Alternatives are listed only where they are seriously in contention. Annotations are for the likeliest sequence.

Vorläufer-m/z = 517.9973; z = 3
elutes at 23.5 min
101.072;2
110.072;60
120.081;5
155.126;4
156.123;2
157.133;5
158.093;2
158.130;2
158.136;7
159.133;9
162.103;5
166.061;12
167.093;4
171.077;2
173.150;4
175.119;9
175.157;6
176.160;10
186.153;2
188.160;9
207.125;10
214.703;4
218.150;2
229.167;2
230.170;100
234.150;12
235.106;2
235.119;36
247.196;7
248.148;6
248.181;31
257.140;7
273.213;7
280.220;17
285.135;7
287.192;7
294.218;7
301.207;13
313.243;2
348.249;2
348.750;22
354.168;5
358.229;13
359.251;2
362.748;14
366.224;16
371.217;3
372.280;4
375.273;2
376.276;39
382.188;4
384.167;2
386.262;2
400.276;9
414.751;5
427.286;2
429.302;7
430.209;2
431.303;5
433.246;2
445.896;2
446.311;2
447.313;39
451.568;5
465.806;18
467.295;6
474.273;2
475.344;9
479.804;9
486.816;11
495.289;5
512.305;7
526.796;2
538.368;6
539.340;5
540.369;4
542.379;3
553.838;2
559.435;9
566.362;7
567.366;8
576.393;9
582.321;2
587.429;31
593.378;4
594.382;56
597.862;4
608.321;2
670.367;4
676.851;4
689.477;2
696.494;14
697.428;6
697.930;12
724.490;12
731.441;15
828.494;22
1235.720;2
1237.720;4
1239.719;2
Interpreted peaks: [(376.276, "y1+"), (447.313, "y2+"), (594.382, "y3+"), (731.441, "y4+"), (366.224, "y4++"), (828.494, "y5+"), (414.751, "y5++"), (587.429, "b1+"), (294.218, "b1++"), (724.490, "b2+"), (362.748, "b2++"), (479.804, "b4++"), (359.251, "y1-NH3+"), (429.302, "y2-H2O+"), (559.435, "a1+"), (696.494, "a2+"), (382.188, "int(PHF)"), (110.072, "H immonium"), (120.081, "F immonium"), (230.170, "intact tag")]
Best match: [TMT6plex]-K[TMT6plex]HPHFAK[TMT6plex]
Certainty: confident
Chemical formula: C65[13C]12H121N16[15N]3O14
Theoretical neutral mass: 1550.9654 Da
Precursor error: +3.0 ppm
Cleavages seen: 6 of 6
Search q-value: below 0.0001
Protein: Hexokinase-2 (Hk2, O08528)
Organism: Mus musculus
Precursor neutral mass: 1550.970 Da

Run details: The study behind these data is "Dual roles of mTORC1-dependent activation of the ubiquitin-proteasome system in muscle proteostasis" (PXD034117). The sample was sourced from Mus musculus. The peptides come from proteins digested with trypsin. Acquisition was done on Q Exactive HF.